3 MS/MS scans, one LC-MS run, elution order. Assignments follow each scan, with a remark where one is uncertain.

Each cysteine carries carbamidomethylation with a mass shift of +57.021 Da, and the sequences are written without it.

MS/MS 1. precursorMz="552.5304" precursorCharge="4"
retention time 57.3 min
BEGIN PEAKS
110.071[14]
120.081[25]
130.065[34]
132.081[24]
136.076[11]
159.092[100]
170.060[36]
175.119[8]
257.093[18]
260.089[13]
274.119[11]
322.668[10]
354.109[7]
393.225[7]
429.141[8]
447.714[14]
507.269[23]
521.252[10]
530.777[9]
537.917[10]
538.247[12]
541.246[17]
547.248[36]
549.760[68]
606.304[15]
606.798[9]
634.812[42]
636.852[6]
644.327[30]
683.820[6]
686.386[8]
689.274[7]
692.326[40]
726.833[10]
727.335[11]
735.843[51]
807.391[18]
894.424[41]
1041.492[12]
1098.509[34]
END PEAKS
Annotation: 530.78 [y_9²⁺], 636.85 [y_11²⁺ +VI], 686.39 [y_12²⁺ +V], 689.27 [b_6], 110.07 [Imm-H], 120.08 [Imm-F], 136.08 [Imm-Y]
ID: SDKDNEFVVIHN[+0.9840]GIITNYK (prob. 30%)
Measured neutral mass: 2206.092 Da

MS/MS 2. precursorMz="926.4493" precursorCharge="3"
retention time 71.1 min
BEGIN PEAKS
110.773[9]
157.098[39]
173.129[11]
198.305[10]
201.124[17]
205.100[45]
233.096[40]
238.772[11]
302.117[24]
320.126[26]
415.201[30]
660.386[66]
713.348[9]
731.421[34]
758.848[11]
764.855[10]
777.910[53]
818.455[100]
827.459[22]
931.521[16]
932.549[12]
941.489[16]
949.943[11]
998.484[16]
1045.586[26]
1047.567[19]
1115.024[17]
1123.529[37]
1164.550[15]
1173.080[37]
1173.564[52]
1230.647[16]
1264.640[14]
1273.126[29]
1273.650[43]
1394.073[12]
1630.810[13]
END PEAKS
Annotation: 660.39 [y_5], 731.42 [y_6 +A], 818.46 [y_7 +S], 931.52 [y_8 +L], 1045.59 [y_9 +N], 1230.65 [y_11 +GQ], 1630.81 [y_15], 998.48 [y_18²⁺ +N[+0.9840]HL], 1123.53 [y_20²⁺ +SY], 1173.08 [y_21²⁺ +V], 1273.13 [y_23²⁺ +SI], 233.10 [b_2 +TM], 320.13 [b_3 +S], 1164.55 [b_22²⁺], 1115.02 [y_20-NH3²⁺], 302.12 [b_3-H2O], 415.20 [b_4-H2O], 205.10 [a_2], 173.13 [int(SI-CO)], 201.12 [int(SI)]
ID: TMSIVSYN[+0.9840]HLGNNDGQNLSAPLQFR (prob. 70%); else TMSIVSYNHLGN[+0.9840]NDGQNLSAPLQFR (prob. 15%); else TMSIVSYNHLGNN[+0.9840]DGQNLSAPLQFR (prob. 10%)
Protein match: Inositol-3-phosphate synthase 1 (Isyna1, Q9JHU9)
Measured neutral mass: 2776.326 Da

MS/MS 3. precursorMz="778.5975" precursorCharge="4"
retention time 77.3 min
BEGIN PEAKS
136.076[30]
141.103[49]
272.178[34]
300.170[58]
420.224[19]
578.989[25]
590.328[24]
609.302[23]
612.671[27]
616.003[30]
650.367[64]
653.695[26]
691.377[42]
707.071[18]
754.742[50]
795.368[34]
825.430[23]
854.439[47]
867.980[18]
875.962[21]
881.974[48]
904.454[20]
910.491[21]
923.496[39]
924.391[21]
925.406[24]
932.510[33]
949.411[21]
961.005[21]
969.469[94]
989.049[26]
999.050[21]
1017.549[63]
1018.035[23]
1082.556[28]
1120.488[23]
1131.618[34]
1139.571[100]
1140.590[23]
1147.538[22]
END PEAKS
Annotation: nothing assigned
ID: no peptide assigned
Measured neutral mass: 3110.361 Da

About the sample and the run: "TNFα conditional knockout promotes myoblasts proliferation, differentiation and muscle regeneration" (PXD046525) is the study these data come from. Species of origin: Mus musculus. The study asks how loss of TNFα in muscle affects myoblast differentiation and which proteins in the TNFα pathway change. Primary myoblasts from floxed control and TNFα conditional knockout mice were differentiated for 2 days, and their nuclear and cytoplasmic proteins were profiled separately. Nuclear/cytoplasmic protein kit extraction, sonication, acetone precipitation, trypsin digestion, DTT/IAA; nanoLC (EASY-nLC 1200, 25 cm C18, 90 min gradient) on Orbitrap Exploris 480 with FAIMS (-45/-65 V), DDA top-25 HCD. Recorded for this sample: material: primary myoblasts; genotype: floxed control (Tnf flox); time: 2 days differentiation; extract: cytoplasmic protein fraction. Cleavage enzyme: trypsin. Acquisition: HCD on Orbitrap Exploris 480.